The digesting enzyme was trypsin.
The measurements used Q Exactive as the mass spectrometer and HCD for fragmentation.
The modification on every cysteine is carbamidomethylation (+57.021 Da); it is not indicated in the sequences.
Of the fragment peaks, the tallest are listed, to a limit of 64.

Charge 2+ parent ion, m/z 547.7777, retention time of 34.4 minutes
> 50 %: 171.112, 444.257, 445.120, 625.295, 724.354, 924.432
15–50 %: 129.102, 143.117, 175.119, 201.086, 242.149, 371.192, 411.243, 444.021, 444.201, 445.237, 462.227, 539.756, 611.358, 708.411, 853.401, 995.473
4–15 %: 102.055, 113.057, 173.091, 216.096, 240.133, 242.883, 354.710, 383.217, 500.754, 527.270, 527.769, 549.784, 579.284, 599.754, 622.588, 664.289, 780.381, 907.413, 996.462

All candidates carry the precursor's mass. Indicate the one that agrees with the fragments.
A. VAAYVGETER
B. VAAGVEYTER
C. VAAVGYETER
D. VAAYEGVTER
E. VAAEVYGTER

E, sequence VAAEVYGTER.

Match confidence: 99%
Ions assigned: y1 +R at 175.12, y4 +GTE at 462.23, y5 +Y at 625.30, y6 +V at 724.35, y7 +E at 853.40, y8 +A at 924.43, y9 +A at 995.47, b2 +VA at 171.11, b3 +A at 242.15, b4 +E at 371.19, y8-NH3 at 907.41, a2 at 143.12, int AE-CO at 173.09, int AE at 201.09, E immonium at 102.06